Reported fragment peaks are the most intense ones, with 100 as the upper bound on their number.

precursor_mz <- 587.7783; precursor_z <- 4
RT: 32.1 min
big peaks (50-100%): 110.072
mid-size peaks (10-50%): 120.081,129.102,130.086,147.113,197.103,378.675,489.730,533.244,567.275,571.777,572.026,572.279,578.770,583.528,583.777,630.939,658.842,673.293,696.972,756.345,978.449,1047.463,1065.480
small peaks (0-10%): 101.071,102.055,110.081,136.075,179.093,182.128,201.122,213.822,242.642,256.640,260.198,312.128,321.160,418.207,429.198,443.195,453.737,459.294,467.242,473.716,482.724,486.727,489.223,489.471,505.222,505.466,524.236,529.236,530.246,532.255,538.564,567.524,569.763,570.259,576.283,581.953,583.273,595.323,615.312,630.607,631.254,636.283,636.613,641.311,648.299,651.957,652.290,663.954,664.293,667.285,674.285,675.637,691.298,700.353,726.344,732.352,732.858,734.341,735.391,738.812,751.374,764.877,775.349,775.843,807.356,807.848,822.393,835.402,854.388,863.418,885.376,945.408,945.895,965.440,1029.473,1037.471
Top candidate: HRAFEDEM(+15.99)SGRSGHFEQAIK [0.99]
Elemental formula: C99H150N32O33S
Share of listed intensity explained: 54%
Bonds covered: 12 of 19
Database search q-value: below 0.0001
Protein: Spectrin beta chain, non-erythrocytic 1 (Sptbn1, Q62261)
Protein positions: 680-699
Protein's organism: Mus musculus
Observed mass: 2347.084 Da
What each peak is: imm(H) 110.072; prec-64^4+ iso1 572.026; y_1 147.113; y_1-18 129.102; prec-64^4+ iso2 572.279; prec-64^4+ 571.777; b_6^2+ 378.675; b_17^3+ 673.293; y_1-17 130.086; b_18^3+ 696.972; imm(F) 120.081; prec-17^4+ iso1 583.777; b_16^3+ iso1 630.939; b_6 756.345; y_12^2+ 658.842; prec-17^4+ 583.528; b_7^2+ 443.195; b_14^2+ 807.356; prec-18^4+ 583.273; b_16^3+ 630.607; imm(E) 102.055; y_6 735.391; b_5^2+ 321.160; b_13^2+ 738.812; b_14^3+ 538.564; imm(Q) 101.071; y_11^2+ 615.312; y_2 260.198; b_7 885.376; b_5 641.311; b_16^2+ 945.408; y_13^2+ iso1 732.858; y_15-64^2+ 822.393; b_4^2+ 256.640; y_13^2+ 732.352; y_15^2+ 854.388; y_4 459.294

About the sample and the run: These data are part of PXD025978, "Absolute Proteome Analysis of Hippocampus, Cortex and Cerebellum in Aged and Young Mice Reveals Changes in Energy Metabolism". Sample source (organism): Mus musculus. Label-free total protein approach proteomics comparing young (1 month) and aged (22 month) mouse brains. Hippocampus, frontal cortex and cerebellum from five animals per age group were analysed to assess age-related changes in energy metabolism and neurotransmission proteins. The sample: strain: C57BL/10J; extract: SDS lysate, MED FASP LysC and trypsin digest. Enzyme used for proteolysis: trypsin. The instrument in this experiment was Q Exactive HF; ions were fragmented by HCD.